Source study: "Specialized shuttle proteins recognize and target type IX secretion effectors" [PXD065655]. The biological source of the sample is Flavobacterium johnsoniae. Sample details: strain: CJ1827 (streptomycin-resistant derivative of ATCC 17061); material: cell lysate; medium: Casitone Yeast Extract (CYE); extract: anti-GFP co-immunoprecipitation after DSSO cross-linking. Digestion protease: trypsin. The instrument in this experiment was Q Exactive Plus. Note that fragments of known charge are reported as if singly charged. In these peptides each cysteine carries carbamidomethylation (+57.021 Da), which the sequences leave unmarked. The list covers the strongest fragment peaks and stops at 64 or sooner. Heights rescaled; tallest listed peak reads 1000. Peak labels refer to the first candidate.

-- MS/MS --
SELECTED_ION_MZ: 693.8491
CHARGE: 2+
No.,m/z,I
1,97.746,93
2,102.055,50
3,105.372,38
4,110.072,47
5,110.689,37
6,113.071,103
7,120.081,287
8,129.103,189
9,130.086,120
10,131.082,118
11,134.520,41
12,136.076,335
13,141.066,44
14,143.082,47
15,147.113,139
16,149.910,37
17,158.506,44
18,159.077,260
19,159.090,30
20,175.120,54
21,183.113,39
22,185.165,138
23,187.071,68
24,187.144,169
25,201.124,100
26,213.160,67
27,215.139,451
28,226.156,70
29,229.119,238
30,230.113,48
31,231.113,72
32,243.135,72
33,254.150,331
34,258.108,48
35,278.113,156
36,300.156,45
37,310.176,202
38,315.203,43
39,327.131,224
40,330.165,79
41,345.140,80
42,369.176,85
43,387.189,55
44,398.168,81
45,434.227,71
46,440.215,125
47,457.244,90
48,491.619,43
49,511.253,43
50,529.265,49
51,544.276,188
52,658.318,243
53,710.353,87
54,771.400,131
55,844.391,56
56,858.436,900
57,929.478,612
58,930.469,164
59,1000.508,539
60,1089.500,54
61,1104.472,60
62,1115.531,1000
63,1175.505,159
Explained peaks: 120.081 imm F, 129.103 y1-H2O, 130.086 y1-NH3, 131.082 a2, 136.076 imm Y, 141.066 b2-H2O, 143.082 int. AA, 147.113 y1, 159.077 b2, 183.113 int. SI-H2O, 187.071 int. DA, 187.144 int. TI-CO, 201.124 int. SI, 215.139 int. TI, 229.119 int. ID, 230.113 int. AAS, 254.150 b3-H2O, 258.108 int. DAA, 300.156 int. IDA, 310.176 y2, 330.165 int. TID, 345.140 int. DAAS, 369.176 b4-H2O, 387.189 b4, 398.168 int. SFY, 440.215 b5-H2O, 457.244 y3, 511.253 b6-H2O, 529.265 b6, 544.276 y4, 658.318 y5, 771.400 y6, 858.436 y7, 929.478 y8, 930.469 b10, 1000.508 y9, 1115.531 y10
Possible peptides:
1. GTIDAASINSFYK, almost certain, 99%
Modified residues: none; Elemental formula: C62H95N15O21; Calculated mass: 1385.6827 Da; Error: +0.7 ppm; Intensity explained: 80%; Cleavages seen: 11 of 12; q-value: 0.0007; Protein match: Murein L,D-transpeptidase YcbB/YkuD (SAMN05444388_101617, A0A1M5GY55); Taxon: Flavobacterium johnsoniae; Measured neutral mass: 1385.684 Da; Peptide ends: one end was not made by the enzyme; Stretches of unproven order: G1-T2